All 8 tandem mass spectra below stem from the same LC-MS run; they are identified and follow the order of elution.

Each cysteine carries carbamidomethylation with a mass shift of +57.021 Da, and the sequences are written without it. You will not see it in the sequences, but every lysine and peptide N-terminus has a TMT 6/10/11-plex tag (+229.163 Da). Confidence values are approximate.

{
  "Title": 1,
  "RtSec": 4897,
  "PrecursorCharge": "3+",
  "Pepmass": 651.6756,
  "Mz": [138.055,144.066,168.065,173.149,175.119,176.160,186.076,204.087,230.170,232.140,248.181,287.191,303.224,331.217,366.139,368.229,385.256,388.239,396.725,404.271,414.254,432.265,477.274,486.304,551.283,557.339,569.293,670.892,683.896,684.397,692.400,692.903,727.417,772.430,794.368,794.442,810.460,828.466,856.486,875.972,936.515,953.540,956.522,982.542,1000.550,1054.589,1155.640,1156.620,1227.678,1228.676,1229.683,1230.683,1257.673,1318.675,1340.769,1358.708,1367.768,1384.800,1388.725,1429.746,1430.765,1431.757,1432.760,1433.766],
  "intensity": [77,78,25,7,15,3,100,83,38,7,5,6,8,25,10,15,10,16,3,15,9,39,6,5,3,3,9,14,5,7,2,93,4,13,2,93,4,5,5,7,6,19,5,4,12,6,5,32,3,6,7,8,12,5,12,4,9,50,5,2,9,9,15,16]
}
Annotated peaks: 175.12 is y(1) +R, 385.26 is y(3) +PI, 486.30 is y(4) +T, 557.34 is y(5) +A, 856.49 is y(8) +PTT, 953.54 is y(9) +P, 477.27 is y(9)^2+, 1054.59 is y(10) +T, 331.22 is b(1) +T, 432.27 is b(2) +T, 727.42 is b(5) +PPT, 828.47 is b(6) +T, 1000.55 is b(8) +AT, 368.23 is y(3)-NH3, 936.52 is y(9)-NH3, 414.25 is b(2)-H2O, 810.46 is b(6)-H2O, 982.54 is b(8)-H2O, 303.22 is a(1), 404.27 is a(2), 138.06 is HexNAc fragment oxonium, 144.07 is HexNAc fragment oxonium, 168.07 is HexNAc-2H2O oxonium, 186.08 is HexNAc-H2O oxonium, 204.09 is HexNAc oxonium, 366.14 is HexHexNAc oxonium, 692.90 is Y0^2+, 794.44 is Y1^2+, 1384.80 is Y0, 569.29 is int. PPTTAT, 230.17 is whole tag
Likeliest peptide: TTPPTTATPIR with O-linked sugar of composition HexNAc2Hex1 (+568.212 Da); the site is not settled
Probability: 0.90
Close rivals: n/a

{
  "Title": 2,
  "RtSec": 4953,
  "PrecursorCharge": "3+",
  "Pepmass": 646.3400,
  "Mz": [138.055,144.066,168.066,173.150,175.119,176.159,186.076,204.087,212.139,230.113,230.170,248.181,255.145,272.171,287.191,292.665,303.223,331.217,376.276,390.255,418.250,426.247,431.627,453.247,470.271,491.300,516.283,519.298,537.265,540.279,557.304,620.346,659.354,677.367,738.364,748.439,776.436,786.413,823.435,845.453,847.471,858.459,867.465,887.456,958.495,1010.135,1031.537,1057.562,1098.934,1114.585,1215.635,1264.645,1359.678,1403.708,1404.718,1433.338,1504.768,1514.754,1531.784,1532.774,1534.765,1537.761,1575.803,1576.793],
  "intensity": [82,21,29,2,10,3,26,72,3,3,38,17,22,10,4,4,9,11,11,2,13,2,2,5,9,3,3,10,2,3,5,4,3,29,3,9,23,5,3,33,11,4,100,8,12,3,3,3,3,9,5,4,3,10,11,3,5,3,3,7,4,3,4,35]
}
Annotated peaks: 175.12 is y(1) +R, 272.17 is y(2) +P, 470.27 is y(4) +PT, 557.30 is y(5) +S, 786.41 is y(7) +TQ, 887.46 is y(8) +T, 958.50 is y(9) +A, 1057.56 is y(10) +V, 1114.59 is y(11) +G, 1215.64 is y(12) +T, 1403.71 is y(14) +ST, 331.22 is b(1) +T, 418.25 is b(2) +S, 519.30 is b(3) +T, 620.35 is b(4) +T, 677.37 is b(5) +G, 776.44 is b(6) +V, 847.47 is b(7) +A, 255.15 is y(2)-NH3, 453.25 is y(4)-NH3, 540.28 is y(5)-NH3, 659.35 is b(5)-H2O, 303.22 is a(1), 390.26 is a(2), 491.30 is a(3), 748.44 is a(6), 138.06 is HexNAc fragment oxonium, 144.07 is HexNAc fragment oxonium, 168.07 is HexNAc-2H2O oxonium, 186.08 is HexNAc-H2O oxonium, 204.09 is HexNAc oxonium, 867.47 is Y0^2+, 230.11 is int. TQ, 230.17 is whole tag, 1404.72 is y(14) isotope
Likeliest peptide: TSTTGVATTQSPTPR with O-linked sugar of composition HexNAc1 (+203.079 Da); the site is not settled
Probability: 0.90
Close rivals: n/a

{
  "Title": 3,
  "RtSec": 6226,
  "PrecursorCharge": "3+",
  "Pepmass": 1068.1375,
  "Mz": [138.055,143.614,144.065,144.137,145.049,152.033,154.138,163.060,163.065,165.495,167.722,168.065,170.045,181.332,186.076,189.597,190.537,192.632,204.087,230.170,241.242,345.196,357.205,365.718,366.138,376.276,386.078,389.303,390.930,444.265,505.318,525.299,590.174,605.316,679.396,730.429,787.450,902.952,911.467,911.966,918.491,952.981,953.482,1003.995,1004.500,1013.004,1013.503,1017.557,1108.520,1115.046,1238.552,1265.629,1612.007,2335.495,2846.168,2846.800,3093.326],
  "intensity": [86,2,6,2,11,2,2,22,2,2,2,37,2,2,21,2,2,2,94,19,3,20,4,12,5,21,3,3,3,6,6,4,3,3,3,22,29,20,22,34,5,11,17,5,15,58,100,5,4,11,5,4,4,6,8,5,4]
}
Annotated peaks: 376.28 is y(1) +K, 505.32 is y(2) +E, 730.43 is y(4) +PQ, 365.72 is y(4)^2+, 787.45 is y(5) +G, 918.49 is y(6) +M, 1017.56 is y(7) +V, 345.20 is b(1) +D, 444.27 is b(2) +V, 357.21 is y(4)-NH3^2+, 138.06 is HexNAc fragment oxonium, 144.07 is HexNAc fragment oxonium, 168.07 is HexNAc-2H2O oxonium, 186.08 is HexNAc-H2O oxonium, 204.09 is HexNAc oxonium, 366.14 is HexHexNAc oxonium, 911.47 is Y0^2+, 1013.00 is Y1^2+, 230.17 is whole tag, 911.97 is Y0^2+ isotope, 1013.50 is Y1^2+ isotope
Likeliest peptide: DVN(+1378.48)CSVMGPQEK with an M+2 precursor
Probability: 0.90
Close rivals: n/a
Calculated monoisotopic mass: 3199.3923 Da
Explained intensity: 75%
Bonds covered: 8 of 11

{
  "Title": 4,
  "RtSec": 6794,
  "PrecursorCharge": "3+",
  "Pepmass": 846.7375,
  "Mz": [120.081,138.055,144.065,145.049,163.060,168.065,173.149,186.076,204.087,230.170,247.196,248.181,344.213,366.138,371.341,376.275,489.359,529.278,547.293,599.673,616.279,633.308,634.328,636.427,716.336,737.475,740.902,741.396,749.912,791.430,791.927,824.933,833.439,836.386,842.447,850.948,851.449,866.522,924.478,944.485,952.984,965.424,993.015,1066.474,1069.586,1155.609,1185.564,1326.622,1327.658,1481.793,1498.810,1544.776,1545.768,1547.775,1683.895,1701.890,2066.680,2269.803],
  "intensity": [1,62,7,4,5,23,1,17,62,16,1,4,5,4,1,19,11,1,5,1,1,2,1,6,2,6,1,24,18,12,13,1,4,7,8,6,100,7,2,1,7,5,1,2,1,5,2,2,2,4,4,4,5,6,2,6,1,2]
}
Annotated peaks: 376.28 is y(1) +K, 489.36 is y(2) +L, 636.43 is y(3) +F, 737.48 is y(4) +T, 866.52 is y(5) +E, 1155.61 is y(8) +SSD, 344.21 is b(1) +N, 633.31 is b(4) +SSD, 616.28 is b(4)-NH3, 138.06 is HexNAc fragment oxonium, 144.07 is HexNAc fragment oxonium, 168.07 is HexNAc-2H2O oxonium, 186.08 is HexNAc-H2O oxonium, 204.09 is HexNAc oxonium, 366.14 is HexHexNAc oxonium, 749.91 is Y0^2+, 851.45 is Y1^2+, 924.48 is Y1+Fuc^2+, 952.98 is Y2^2+, 1498.81 is Y0, 1701.89 is Y1, 120.08 is Imm-F, 230.17 is whole tag
Likeliest peptide: N(+1038.38)SSDETFLK with an M+1 precursor
Probability: 0.90
Close rivals: n/a
Calculated monoisotopic mass: 2536.1832 Da
Explained intensity: 73%
Bonds covered: 6 of 8

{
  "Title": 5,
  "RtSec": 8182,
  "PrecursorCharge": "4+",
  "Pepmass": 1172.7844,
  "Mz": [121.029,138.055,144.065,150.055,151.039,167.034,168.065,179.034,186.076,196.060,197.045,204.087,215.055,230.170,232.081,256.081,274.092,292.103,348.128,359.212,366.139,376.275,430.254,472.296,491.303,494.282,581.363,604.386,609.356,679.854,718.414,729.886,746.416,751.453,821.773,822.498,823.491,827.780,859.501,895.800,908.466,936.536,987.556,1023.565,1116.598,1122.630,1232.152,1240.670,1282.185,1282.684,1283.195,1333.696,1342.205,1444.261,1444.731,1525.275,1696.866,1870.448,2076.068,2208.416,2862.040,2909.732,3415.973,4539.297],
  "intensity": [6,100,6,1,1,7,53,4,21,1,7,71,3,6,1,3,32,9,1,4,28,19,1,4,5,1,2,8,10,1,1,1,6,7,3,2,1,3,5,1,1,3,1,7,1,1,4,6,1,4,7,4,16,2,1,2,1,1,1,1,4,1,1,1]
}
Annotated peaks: 376.28 is y(1) +K, 491.30 is y(2) +D, 604.39 is y(3) +L, 751.45 is y(4) +F, 822.50 is y(5) +A, 936.54 is y(6) +N, 1023.57 is y(7) +S, 1122.63 is y(8) +V, 359.21 is b(1) +E, 472.30 is b(2) +L, 609.36 is b(3) +H, 746.42 is b(4) +H, 859.50 is b(5) +L, 430.25 is b(5)^2+, 987.56 is b(6) +Q, 494.28 is b(6)^2+, 1116.60 is b(7) +E, 679.85 is b(9)^2+ +QN, 581.36 is a(3), 718.41 is a(4), 138.06 is HexNAc fragment oxonium, 144.07 is HexNAc fragment oxonium, 168.07 is HexNAc-2H2O oxonium, 186.08 is HexNAc-H2O oxonium, 204.09 is HexNAc oxonium, 274.09 is NeuAc-H2O oxonium, 292.10 is NeuAc oxonium, 366.14 is HexHexNAc oxonium, 1240.67 is Y0^2+, 1342.21 is Y1^2+, 230.17 is whole tag
Likeliest peptide: ELHHLQEQNVSNAFLDK plus an N-glycan near 2206 Da; its composition is open, taking the precursor as the M+2 isotope peak
Probability: 0.90
Close rivals: n/a

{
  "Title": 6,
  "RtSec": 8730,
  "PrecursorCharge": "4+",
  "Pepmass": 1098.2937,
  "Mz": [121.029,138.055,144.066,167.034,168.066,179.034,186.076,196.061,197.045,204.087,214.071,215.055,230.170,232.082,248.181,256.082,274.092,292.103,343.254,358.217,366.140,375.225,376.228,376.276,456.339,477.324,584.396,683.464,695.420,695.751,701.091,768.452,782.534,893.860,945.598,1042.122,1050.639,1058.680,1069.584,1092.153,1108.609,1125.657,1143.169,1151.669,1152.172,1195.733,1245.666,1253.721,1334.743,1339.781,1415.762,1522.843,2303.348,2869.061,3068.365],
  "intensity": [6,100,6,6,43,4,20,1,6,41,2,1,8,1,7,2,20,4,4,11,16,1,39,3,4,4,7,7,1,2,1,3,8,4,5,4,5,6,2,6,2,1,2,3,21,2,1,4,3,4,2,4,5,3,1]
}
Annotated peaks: 376.28 is y(1) +K, 477.32 is y(2) +T, 343.25 is b(1) +L, 456.34 is b(2) +L, 584.40 is b(3) +Q, 683.46 is b(4) +V, 782.53 is b(5) +V, 945.60 is b(6) +Y, 1058.68 is b(7) +L, 1195.73 is b(8) +H, 138.06 is HexNAc fragment oxonium, 144.07 is HexNAc fragment oxonium, 168.07 is HexNAc-2H2O oxonium, 186.08 is HexNAc-H2O oxonium, 204.09 is HexNAc oxonium, 274.09 is NeuAc-H2O oxonium, 292.10 is NeuAc oxonium, 366.14 is HexHexNAc oxonium, 768.45 is Y1^3+, 1050.64 is Y0^2+, 1152.17 is Y1^2+, 1253.72 is Y2^2+, 1334.74 is Y3^2+, 1415.76 is Y4^2+, 2303.35 is Y1, 230.17 is whole tag
Likeliest peptide: LLQVVYLHSNNITK, glycosylated (about 2288 Da of glycan, composition uncertain), taking the precursor as the M+2 isotope peak
Probability: 0.90
Close rivals: n/a

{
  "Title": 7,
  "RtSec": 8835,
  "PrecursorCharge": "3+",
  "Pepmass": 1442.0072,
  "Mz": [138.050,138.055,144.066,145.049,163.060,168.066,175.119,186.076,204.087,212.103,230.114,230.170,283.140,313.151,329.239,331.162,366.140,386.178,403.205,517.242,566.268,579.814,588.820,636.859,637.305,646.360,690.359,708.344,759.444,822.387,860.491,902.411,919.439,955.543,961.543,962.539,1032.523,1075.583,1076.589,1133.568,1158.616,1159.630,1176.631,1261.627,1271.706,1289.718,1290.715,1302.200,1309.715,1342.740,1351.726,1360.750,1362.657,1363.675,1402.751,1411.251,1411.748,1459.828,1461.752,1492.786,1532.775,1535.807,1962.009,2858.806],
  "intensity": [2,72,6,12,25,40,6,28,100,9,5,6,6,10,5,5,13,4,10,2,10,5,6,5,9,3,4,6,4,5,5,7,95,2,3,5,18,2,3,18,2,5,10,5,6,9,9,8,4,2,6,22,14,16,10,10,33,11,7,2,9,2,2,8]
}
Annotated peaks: 175.12 is y(1) +R, 403.21 is y(3) +NN, 566.27 is y(4) +Y, 637.31 is y(5) +A, 708.34 is y(6) +A, 822.39 is y(7) +N, 919.44 is y(8) +P, 1032.52 is y(9) +L, 1133.57 is y(10) +T, 1261.63 is y(11) +Q, 1461.75 is y(13) +VT, 1532.78 is y(14) +A, 1962.01 is y(18), 329.24 is b(1) +V, 386.18 is y(3)-NH3, 902.41 is y(8)-NH3, 955.54 is b(7)-H2O, 138.06 is HexNAc fragment oxonium, 144.07 is HexNAc fragment oxonium, 168.07 is HexNAc-2H2O oxonium, 186.08 is HexNAc-H2O oxonium, 204.09 is HexNAc oxonium, 366.14 is HexHexNAc oxonium, 1309.72 is Y0^2+, 1411.25 is Y1^2+, 212.10 is int. PN, 230.11 is int. TQ, 283.14 is int. PNA, 313.15 is int. TQT-H2O, 331.16 is int. TQT, 517.24 is int. PNAAY, 230.17 is whole tag
Likeliest peptide: VNLTTNTIAVTQTLPNAAYNNR plus an N-glycan near 1705 Da; its composition is open, taking the precursor as the M+1 isotope peak
Probability: 0.90
Close rivals: n/a

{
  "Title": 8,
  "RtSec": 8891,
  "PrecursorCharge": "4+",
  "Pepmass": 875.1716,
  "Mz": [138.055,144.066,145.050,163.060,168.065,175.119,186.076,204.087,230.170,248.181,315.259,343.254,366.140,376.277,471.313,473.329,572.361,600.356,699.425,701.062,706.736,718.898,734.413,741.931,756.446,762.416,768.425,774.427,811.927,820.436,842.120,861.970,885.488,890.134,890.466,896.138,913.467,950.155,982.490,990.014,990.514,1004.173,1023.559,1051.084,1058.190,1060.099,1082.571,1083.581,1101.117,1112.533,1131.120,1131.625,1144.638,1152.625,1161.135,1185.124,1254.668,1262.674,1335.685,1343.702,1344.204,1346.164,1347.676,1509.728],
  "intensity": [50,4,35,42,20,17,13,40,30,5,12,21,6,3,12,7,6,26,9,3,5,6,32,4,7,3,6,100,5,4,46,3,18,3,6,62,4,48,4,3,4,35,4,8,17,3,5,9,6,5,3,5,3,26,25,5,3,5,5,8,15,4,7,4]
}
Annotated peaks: 175.12 is y(1) +R, 343.25 is b(1) +I, 471.31 is b(2) +Q, 600.36 is b(3) +E, 699.43 is b(4) +V, 756.45 is b(5) +G, 885.49 is b(6) +E, 741.93 is b(11)^2+, 315.26 is a(1), 572.36 is a(3), 138.06 is HexNAc fragment oxonium, 144.07 is HexNAc fragment oxonium, 168.07 is HexNAc-2H2O oxonium, 186.08 is HexNAc-H2O oxonium, 204.09 is HexNAc oxonium, 366.14 is HexHexNAc oxonium, 706.74 is Y0^3+, 842.12 is Y2^3+, 896.14 is Y3^3+, 950.16 is Y4^3+, 1004.17 is Y5^3+, 1161.14 is Y1^2+, 1262.67 is Y2^2+, 1343.70 is Y3^2+, 230.17 is whole tag, 1344.20 is Y3^2+ isotope
Likeliest peptide: IQEVGEITNLRVN(+1378.48)FTR with an M+1 precursor
Probability: 0.90
Close rivals: n/a
Calculated monoisotopic mass: 3495.6553 Da
Explained intensity: 58%
Bonds covered: 8 of 15

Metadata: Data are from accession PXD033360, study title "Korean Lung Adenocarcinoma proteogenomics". The sample was sourced from Homo sapiens. Recorded for this sample: material: lung tissue; clinical group: never-smoker lung adenocarcinoma without EGFR or ALK alteration; extract: tryptic peptides, high-pH reversed-phase fraction, global proteome; fraction: 2. Peptides were generated by digestion with trypsin. For these measurements the instrument was Q Exactive and fragmentation was done by HCD.